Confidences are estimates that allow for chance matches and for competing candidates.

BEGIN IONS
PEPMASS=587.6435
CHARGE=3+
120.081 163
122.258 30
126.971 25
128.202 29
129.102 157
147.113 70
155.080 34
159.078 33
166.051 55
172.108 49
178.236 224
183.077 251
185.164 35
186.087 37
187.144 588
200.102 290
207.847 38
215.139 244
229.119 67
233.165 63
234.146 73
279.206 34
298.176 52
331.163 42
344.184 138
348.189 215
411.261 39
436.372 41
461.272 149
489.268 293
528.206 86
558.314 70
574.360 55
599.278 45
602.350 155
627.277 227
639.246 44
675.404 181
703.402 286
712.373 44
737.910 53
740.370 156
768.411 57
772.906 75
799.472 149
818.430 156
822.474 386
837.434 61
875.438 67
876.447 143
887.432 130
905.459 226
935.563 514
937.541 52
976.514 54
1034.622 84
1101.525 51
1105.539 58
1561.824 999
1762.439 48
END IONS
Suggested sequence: AQSTSDHVIFTLLNSK (0.99)
Calculated mass: 1759.9105 Da | Intensity explained: 56% | Protein's organism: Trichoplusia ni | Precursor neutral mass: 1759.909 Da | Residues the ladder does not order: A1-Q2, T4-H7
What each peak is: imm(F) (120.081); y1-H2O (129.102); y1 (147.113); a2 (172.108); b2-NH3 (183.077); internal-TL-CO (187.144); b2 (200.102); internal-TL (215.139); y2 (234.146); y3-NH3 (331.163); y3 (348.189); y4 (461.272); y5 (574.360); y6 (675.404); y13++ (737.910); y14-NH3++ (772.906); y7 (822.474); y8 (935.563); y9 (1034.622); y14 (1561.824)

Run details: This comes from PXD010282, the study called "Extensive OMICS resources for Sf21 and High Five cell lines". The study's record names Spodoptera frugiperda and Trichoplusia ni. Experimental condition: strain: High Five; material: cells; extract: tryptic peptides, high pH reversed-phase prefractionated; method: MaxQuant Andromeda peak list, HCD FTMS. Proteolysis: trypsin. Fragment m/z values are singly charged equivalents where a charge could be assigned, and as recorded otherwise.